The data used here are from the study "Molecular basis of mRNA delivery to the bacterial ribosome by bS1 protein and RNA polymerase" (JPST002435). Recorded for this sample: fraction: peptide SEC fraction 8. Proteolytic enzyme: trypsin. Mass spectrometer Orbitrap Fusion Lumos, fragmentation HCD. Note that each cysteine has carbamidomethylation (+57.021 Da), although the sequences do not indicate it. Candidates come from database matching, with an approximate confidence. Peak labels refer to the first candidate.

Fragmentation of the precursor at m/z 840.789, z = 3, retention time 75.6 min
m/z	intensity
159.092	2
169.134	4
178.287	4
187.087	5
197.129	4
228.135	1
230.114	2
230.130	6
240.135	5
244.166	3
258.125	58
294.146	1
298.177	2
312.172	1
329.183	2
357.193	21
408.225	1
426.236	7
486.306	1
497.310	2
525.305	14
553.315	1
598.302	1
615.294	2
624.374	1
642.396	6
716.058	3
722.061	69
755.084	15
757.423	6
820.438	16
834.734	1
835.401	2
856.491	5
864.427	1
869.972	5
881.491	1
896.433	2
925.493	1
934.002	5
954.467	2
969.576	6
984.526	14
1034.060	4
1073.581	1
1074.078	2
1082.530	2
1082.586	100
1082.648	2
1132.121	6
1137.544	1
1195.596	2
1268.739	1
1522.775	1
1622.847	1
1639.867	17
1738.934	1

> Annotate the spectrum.
y19++	1082.586
y19+++	722.061
b2	258.125
b3	357.193
y14	1639.867
y14++	820.438
y20+++	755.084
PVTQV internal	525.305
y17++	984.526
PVTQ internal	426.236
a2	230.130
y20++	1132.121
y7	757.423
y9	969.576
y6	642.396
y15++	869.972
y16++	934.002
y8	856.491
VP internal	197.129
VP-CO internal	169.134
y18++	1034.060
y2	244.166
TQ internal	230.114
Imm-W	159.092
VTQ internal	329.183
y19-NH3++	1074.078
PVT internal	298.177
y11	1268.739
y16-NH3++	925.493
y19-H2O++	1073.581
b8	881.491
QV internal	228.135
y4	486.306
y15	1738.934
b5	553.315
y14-NH3	1622.847

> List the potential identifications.
- AWVPVTQVPNCWLLVDGVNKPK - high, 99%